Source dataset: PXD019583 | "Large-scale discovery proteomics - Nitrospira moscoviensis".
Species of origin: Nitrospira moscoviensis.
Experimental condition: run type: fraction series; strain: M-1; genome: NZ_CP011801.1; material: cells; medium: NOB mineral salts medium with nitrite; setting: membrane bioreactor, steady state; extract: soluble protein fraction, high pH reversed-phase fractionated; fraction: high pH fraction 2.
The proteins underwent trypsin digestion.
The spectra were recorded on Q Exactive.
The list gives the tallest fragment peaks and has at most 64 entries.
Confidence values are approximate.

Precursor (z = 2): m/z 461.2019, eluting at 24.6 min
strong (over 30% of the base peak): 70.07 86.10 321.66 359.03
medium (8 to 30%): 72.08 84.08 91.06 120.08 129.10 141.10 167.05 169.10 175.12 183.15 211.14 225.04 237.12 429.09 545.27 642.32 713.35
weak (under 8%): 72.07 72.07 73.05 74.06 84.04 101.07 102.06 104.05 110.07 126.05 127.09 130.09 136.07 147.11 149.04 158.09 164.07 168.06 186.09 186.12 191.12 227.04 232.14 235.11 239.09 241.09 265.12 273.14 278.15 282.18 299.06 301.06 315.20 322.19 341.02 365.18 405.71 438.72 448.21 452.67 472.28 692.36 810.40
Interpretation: TYEYSMK [0.90]
PTMs: none
Chemical formula: C41H60N8O14S
Monoisotopic mass: 920.3950 Da
Mass error: -6.2 ppm
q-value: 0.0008
Species: Nitrospira moscoviensis
Measured neutral mass: 920.389 Da
Order taken from the database: T1-Y2, E3-Y4
Fragment ions:
129.10	y1-H2O
84.08	K-NH3 immonium
237.12	a2
147.11	y1
136.07	Y immonium
74.06	a1
130.09	y1-NH3
84.04	E-H2O immonium
278.15	y2
265.12	b2
104.05	M immonium
102.06	E immonium
365.18	y3